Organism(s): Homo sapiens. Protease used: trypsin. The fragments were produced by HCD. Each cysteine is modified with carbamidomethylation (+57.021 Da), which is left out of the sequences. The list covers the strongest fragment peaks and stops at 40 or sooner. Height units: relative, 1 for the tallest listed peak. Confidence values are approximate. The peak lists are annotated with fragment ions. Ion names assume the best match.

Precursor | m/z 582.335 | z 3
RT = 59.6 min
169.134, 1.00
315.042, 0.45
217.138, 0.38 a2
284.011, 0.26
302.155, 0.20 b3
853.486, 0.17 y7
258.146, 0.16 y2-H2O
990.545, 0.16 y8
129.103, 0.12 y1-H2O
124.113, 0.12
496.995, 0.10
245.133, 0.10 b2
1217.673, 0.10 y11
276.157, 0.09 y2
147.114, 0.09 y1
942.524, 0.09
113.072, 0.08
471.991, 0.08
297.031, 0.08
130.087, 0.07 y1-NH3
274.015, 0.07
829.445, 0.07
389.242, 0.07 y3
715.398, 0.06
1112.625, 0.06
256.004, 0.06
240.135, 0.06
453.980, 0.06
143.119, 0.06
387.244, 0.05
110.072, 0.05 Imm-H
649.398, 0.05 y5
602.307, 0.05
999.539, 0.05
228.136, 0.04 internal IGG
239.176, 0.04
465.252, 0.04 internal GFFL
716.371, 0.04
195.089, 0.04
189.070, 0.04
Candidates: {"LMGLIGGIHGFFLIEK": 0.99}
Modifications: none
Bonds covered: 9 of 15
Residues whose order the peaks leave open: L1-M2, G6-I8, G10-F11, F12-L13